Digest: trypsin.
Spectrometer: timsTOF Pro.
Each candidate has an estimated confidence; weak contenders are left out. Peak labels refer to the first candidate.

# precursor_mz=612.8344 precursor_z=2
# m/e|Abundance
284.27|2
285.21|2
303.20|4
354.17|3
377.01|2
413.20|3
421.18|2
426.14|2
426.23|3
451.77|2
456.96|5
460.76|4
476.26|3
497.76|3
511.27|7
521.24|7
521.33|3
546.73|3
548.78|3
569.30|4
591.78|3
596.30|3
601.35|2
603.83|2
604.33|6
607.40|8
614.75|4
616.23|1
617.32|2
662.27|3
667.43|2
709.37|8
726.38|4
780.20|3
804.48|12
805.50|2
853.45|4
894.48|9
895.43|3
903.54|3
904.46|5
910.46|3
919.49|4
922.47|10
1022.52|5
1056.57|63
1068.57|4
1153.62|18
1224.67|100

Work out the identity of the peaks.
  303.20 y3
  421.18 b4
  511.27 b9^2+
  603.83 prec-H2O^2+
  604.33 prec-NH3^2+
  667.43 y6
  804.48 y7
  894.48 a8
  904.46 b8-H2O
  922.47 b8
  1056.57 y9
  1153.62 y10
  1224.67 prec

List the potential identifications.
APHDHKHVVGK
Confidence: firm

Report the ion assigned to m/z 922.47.
mz=922.47; ion=b8; description=the first 8 residues (APHDHKHV), charge 1+

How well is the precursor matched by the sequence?
m/z (calc) = 612.8334; error = +1.6 ppm.

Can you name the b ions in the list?
b4, b8 and b9.